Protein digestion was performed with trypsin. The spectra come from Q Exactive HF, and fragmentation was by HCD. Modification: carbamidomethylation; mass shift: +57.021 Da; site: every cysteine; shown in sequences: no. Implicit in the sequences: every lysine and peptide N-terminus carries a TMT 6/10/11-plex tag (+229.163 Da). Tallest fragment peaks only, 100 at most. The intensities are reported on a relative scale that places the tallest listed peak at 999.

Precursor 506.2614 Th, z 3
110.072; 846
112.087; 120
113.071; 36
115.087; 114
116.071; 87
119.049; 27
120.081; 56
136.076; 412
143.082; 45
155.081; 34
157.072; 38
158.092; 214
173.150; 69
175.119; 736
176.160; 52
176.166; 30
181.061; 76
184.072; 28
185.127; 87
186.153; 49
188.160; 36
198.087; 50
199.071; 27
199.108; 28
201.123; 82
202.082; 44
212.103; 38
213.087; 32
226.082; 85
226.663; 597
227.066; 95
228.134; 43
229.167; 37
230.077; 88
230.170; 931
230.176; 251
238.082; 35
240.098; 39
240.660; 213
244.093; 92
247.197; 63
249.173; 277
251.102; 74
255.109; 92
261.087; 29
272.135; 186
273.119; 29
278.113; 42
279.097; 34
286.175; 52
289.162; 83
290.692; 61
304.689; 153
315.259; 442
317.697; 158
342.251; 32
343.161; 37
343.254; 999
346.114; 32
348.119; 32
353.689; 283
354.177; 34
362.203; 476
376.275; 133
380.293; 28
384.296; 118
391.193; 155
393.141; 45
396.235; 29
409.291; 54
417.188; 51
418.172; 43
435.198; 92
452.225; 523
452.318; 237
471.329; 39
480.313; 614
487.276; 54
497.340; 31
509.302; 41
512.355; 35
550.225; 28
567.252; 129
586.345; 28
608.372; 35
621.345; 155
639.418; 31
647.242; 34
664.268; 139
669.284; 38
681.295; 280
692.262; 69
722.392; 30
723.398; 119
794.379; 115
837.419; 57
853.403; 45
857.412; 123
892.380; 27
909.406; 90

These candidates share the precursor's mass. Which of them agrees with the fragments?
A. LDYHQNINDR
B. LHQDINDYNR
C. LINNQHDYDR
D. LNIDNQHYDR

B.

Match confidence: 99%
Peak labels: imm H 110.072 | imm R-17 112.087 | imm Y 136.076 | y1-17 158.092 | y1 175.119 | internal ND-28 202.082 | internal IN 228.134 | internal ND 230.077 | tag ion 230.170 | b2^2 240.660 | internal QD 244.093 | internal DY-28 251.102 | y2-17 272.135 | internal YN 278.113 | internal DY 279.097 | y2 289.162 | b3^2 304.689 | a1 315.259 | internal DIN 343.161 | b1 343.254 | b4-17^2 353.689 | b4^2 362.203 | internal NDY 393.141 | y3-17 435.198 | y3 452.225 | a2 452.318 | b2 480.313 | y4-17 550.225 | y4 567.252 | b3 608.372 | y5-17 664.268 | y5 681.295 | b4 723.398 | y6 794.379 | y7-17 892.380 | y7 909.406